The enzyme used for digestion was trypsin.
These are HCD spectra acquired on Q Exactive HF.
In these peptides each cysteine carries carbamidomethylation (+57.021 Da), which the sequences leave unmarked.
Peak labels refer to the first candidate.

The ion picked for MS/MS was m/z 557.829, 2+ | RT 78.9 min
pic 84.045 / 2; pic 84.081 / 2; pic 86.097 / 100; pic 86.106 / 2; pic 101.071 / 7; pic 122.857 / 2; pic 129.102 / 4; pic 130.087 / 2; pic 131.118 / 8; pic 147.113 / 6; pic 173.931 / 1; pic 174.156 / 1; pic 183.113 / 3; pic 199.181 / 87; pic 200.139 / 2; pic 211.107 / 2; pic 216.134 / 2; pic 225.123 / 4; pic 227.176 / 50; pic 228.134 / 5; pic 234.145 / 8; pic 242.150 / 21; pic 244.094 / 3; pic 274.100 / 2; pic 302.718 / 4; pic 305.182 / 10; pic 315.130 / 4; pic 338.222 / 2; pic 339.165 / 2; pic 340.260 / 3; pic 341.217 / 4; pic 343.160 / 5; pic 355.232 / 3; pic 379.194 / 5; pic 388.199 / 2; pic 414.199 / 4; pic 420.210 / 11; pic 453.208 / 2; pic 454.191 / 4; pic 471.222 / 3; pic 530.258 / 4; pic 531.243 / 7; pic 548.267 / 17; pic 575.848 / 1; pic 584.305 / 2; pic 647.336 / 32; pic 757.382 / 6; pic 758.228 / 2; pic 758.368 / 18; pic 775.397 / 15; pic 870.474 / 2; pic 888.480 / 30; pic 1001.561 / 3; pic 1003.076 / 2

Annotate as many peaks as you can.
y1 at 147.113, y2 at 234.145, y3 at 305.182, y4 at 420.210, y5 at 548.267, y6 at 647.336, y7 at 775.397, y7²⁺ at 388.199, y8 at 888.480, y9 at 1001.561, b2 at 227.176, b3 at 340.260, y1-H2O at 129.102, y1-NH3 at 130.087, y2-H2O at 216.134, y5-H2O at 530.258, y5-NH3 at 531.243, y7-H2O at 757.382, y7-NH3 at 758.368, y7-H2O²⁺ at 379.194, y8-H2O at 870.474, a2 at 199.181, QV-CO internal at 200.139, QV internal at 228.134, LQ internal at 242.150, QD internal at 244.094, QDA internal at 315.130, LQV internal at 341.217, VQD internal at 343.160, LLQ internal at 355.232, VQDA internal at 414.199, QVQD internal at 471.222, imm(Q-NH3) at 84.045, imm(K-NH3) at 84.081, imm(L/I) at 86.097, imm(Q) at 101.071

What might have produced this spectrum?
LLLQVQDASK 99%

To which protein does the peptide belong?
ADP/ATP translocase (Q17407, Caenorhabditis elegans), residues 38 to 47 (not unique: other genes encoding it, 1).

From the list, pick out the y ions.
y1, y2, y3, y4, y5, y6, y7, y8 and y9.

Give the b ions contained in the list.
b2 and b3.